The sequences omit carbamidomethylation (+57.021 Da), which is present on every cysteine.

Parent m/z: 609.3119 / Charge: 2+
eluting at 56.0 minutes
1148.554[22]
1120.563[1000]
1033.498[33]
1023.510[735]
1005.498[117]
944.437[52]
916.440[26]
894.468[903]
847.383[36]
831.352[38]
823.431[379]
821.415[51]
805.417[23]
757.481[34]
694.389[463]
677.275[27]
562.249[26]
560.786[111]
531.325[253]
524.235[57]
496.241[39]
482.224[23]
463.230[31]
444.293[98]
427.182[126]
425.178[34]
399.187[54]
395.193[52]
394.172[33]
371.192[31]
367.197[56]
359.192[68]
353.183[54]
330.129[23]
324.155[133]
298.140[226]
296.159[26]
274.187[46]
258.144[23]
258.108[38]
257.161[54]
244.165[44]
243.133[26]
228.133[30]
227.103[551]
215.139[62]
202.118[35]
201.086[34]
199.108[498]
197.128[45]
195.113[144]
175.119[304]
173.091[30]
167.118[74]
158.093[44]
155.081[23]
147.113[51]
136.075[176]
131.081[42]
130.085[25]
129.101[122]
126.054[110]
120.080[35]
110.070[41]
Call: PPEAEYSGLVR (confidence 0.99)
Modified residues: none | Elemental formula: C54H84N14O18 | Bonds covered: 10 of 10
Ions assigned:
| m/z | ion |
|---|---|
| 136.075 | immonium Y |
| 158.093 | y1-NH3 |
| 167.118 | a2 |
| 173.091 | internal-EA-CO |
| 175.119 | y1 |
| 195.113 | b2 |
| 199.108 | internal-PE-CO |
| 201.086 | internal-EA |
| 227.103 | internal-PE |
| 257.161 | y2-NH3 |
| 258.144 | internal-SGL |
| 274.187 | y2 |
| 296.159 | a3 |
| 298.140 | internal-PEA |
| 324.155 | b3 |
| 330.129 | internal-EAE |
| 367.197 | a4 |
| 395.193 | b4 |
| 427.182 | internal-PEAE |
| 444.293 | y4 |
| 496.241 | a5 |
| 524.235 | b5 |
| 531.325 | y5 |
| 560.786 | y10^2+ |
| 677.275 | internal-PEAEYS |
| 694.389 | y6 |
| 805.417 | y7-H2O |
| 823.431 | y7 |
| 831.352 | b8 |
| 894.468 | y8 |
| 916.440 | a9 |
| 944.437 | b9 |
| 1005.498 | y9-H2O |
| 1023.510 | y9 |
| 1120.563 | y10 |

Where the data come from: Sample source (organism): Homo sapiens. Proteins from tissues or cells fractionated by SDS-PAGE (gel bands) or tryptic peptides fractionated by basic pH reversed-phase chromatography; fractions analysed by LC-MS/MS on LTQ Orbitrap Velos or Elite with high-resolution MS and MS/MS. Peptide fragmentation: HCD.